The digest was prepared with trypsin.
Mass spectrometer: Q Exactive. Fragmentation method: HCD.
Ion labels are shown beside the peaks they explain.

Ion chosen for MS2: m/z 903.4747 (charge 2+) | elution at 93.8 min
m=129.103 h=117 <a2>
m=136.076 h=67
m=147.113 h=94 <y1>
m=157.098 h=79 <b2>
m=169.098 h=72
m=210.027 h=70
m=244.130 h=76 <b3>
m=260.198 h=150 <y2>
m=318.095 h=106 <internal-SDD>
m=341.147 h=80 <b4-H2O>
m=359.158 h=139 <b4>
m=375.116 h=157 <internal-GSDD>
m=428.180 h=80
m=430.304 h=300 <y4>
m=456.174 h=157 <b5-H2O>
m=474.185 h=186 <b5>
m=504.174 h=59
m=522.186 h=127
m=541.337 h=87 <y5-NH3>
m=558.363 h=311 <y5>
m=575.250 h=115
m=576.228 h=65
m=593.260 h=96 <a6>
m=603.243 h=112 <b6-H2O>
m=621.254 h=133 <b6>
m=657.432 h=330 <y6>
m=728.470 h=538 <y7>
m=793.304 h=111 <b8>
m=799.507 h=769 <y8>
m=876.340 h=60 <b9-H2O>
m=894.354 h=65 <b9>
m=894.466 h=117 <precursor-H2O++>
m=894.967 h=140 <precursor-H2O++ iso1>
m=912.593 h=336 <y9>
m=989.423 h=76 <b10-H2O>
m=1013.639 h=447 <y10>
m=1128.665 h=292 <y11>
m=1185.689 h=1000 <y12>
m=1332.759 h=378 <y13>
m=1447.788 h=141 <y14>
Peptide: VGSDDFGDTLAAVQGLLK [firm]
Modified residues: none
Explained intensity: 92%
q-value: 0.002
Observed mass: 1804.935 Da
Stretches of unproven order: V1-G2, G15-L16